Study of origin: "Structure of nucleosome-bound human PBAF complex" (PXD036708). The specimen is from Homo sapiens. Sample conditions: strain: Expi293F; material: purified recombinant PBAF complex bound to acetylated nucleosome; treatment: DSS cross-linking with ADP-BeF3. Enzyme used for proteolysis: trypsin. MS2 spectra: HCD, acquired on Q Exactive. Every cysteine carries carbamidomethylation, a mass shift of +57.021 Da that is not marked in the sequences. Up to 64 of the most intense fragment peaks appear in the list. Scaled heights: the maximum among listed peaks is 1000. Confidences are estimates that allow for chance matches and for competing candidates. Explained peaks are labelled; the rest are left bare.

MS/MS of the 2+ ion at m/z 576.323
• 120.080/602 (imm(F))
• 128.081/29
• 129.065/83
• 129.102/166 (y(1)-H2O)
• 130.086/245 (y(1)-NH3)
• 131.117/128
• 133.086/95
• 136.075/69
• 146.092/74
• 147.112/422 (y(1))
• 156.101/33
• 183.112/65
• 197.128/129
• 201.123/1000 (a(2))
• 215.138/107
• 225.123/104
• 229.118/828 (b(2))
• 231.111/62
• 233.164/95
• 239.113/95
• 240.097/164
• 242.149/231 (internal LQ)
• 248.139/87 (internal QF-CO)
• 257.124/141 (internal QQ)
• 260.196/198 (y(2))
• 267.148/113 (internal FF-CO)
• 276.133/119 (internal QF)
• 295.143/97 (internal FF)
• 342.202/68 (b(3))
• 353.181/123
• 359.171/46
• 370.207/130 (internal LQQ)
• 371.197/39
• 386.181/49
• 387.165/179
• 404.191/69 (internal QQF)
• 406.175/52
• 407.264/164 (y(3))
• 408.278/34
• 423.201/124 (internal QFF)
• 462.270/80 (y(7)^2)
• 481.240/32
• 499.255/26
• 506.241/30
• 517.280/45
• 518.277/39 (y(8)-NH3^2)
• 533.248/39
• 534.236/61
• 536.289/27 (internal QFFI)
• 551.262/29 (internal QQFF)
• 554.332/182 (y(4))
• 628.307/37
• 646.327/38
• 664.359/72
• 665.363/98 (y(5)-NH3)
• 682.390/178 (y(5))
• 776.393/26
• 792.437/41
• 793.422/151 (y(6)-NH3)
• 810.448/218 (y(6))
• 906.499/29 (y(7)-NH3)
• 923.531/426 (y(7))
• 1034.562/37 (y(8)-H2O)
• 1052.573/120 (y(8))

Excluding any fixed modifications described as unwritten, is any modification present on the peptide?
No, none.

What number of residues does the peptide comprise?
The peptide has 9 residues.

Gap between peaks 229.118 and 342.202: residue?
Observed 113.084, residue mass 113.084, matched to leucine or isoleucine (L/I).

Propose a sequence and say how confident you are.
VELQQFFIK
Match confidence: 99%

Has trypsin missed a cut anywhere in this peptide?
Missed sites: 0.